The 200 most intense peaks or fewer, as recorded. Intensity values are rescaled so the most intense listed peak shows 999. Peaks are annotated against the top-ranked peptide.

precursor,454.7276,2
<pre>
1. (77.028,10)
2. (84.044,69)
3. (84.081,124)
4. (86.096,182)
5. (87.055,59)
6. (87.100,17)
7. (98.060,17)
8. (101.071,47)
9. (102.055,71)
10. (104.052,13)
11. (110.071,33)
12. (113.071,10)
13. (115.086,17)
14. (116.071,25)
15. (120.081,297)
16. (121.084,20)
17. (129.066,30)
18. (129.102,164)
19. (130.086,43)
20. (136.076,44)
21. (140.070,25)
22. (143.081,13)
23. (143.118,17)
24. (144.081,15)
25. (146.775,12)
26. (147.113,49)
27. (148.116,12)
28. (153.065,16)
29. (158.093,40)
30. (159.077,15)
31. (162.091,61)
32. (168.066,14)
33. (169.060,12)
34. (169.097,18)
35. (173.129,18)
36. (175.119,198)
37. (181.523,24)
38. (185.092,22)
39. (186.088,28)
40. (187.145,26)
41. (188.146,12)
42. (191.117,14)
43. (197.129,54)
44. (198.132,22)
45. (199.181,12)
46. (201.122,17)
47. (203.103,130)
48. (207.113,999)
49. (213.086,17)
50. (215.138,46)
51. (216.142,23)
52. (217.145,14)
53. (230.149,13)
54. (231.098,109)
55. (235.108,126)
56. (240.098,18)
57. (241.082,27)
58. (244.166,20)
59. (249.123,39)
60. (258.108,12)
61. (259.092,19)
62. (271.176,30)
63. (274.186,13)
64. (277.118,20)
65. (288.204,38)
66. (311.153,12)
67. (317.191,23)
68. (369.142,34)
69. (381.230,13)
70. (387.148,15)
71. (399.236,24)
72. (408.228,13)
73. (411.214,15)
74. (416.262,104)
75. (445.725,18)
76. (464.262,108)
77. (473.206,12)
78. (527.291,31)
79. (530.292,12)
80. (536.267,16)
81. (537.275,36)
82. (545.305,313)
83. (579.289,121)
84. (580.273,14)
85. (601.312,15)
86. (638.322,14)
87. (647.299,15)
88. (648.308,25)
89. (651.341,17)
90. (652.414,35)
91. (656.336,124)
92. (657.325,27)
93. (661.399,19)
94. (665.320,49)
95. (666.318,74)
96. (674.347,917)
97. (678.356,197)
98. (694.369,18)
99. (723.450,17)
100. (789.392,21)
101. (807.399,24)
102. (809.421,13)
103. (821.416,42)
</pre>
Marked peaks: 120.081 immonium F; 175.119 y(1); 678.356 y(6); 203.103 a(2); 579.289 y(5); 231.098 b(2); 464.262 y(4); 102.055 immonium E; 84.044 immonium E-H2O; 158.093 y(1)-NH3; 807.399 y(7); 317.191 y(3); 789.392 y(7)-H2O; 121.084 immonium F 13C; 445.725 parent-H2O^2; 213.086 b(2)-H2O
Sequence: TEVDFAAR [high]
Calculated monoisotopic mass: 907.4399 Da | Precursor error: +0.8 ppm | Explained intensity: 23% | Source protein: RNA helicase (TGME49_260200, S8F7G6) | Protein's organism: Toxoplasma gondii | Order not shown by the fragments: none
Apparently also in the isolation window: SFEEQLR/2 at m/z 454.73, with 235.108 b(2); 288.204 y(2); 416.262 y(3); 545.305 y(4); 674.347 y(5); 821.416 y(6)

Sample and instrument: Taxon: Toxoplasma gondii ME49. Enzyme: trypsin. Source instrument: Orbitrap Eclipse.